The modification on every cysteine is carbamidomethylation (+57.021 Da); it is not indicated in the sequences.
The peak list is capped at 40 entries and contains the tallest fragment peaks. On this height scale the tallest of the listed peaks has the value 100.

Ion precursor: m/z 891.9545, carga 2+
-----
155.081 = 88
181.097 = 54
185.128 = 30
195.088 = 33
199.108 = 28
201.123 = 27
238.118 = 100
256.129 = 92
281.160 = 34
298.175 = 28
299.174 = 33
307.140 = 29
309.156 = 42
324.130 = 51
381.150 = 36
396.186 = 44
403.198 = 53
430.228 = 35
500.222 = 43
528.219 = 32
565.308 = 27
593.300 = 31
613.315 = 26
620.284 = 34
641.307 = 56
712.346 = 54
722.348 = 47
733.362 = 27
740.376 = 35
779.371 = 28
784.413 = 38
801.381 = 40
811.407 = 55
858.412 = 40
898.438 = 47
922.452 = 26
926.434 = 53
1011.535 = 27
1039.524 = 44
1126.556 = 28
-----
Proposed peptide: GPTASIDALVGHEGFLAGA
How sure: 60%
Lower-ranked matches: -
Precursor neutral mass: 1781.894 Da
Fragment annotation: 155.081 b2; 238.118 b3-H2O; 256.129 b3; 309.156 b4-H2O; 324.130 int(GHE); 381.150 int(GHEG); 396.186 b5-H2O; 801.381 y8; 858.412 y9

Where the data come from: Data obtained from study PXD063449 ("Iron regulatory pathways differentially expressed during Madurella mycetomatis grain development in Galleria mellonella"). The sample is from Madurella mycetomatis. Sample conditions: strain: MM55; material: mycelia; treatment: iron limitation; time: 7 days; medium: iron-deplete yeast nitrogen base with glucose and glutamine, pH 6.5; extract: SDS lysate, FASP tryptic digest. The peptides result from digestion with trypsin. Instrument used: Q Exactive. Fragmentation used: HCD.